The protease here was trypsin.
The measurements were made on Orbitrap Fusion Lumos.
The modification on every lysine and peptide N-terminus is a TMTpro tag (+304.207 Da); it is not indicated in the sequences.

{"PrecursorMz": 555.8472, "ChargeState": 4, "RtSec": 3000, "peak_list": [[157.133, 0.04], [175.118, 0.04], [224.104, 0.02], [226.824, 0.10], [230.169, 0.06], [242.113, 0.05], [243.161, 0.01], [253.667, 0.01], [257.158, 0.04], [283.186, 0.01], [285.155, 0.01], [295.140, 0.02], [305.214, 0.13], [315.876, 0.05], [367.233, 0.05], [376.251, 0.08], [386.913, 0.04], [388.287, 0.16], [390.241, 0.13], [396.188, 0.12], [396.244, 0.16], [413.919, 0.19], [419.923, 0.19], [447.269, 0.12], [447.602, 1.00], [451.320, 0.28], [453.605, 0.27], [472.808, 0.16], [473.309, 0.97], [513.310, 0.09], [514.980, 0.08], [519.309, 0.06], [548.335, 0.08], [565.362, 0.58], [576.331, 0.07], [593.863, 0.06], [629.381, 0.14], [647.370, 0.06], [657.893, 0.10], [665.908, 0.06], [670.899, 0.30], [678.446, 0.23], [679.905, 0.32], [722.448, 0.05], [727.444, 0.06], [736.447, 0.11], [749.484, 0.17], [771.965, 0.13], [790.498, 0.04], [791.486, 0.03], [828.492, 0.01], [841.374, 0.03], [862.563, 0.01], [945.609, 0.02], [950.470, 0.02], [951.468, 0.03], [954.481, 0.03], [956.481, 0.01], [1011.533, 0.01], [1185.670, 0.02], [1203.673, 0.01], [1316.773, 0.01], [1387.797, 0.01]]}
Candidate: AHKPGSATIALNK - confident
Formula: C81[13C]21H173N21[15N]6O26 | Precursor error: +1.1 ppm | Matched intensity: 62% | Bond coverage: 11 of 12 | Precursor neutral mass: 2219.360 Da | Order taken from the database: P4-G5
Annotated peaks:
| m/z | ion |
|---|---|
| 473.309 | b3^2 |
| 565.362 | y2 |
| 679.905 | b8^2 |
| 670.899 | b8-H2O^2 |
| 451.320 | y1 |
| 453.605 | b8^3 |
| 678.446 | y3 |
| 419.923 | b7^3 |
| 749.484 | y4 |
| 396.244 | b6^3 |
| 629.381 | b7^2 |
| 305.214 | intact tag |
| 771.965 | b10^2 |
| 736.447 | b9^2 |
| 513.310 | b2 |
| 548.335 | y2-NH3 |
| 514.980 | b10^3 |
| 376.251 | b1 |
| 593.863 | b6^2 |
| 727.444 | b9-H2O^2 |
| 367.233 | b5^3 |
| 242.113 | internal-PGS |
| 315.876 | b3^3 |
| 257.158 | b2^2 |
| 945.609 | b3 |
| 224.104 | internal-PGS-H2O |
| 862.563 | y5 |
| 283.186 | y2^2 |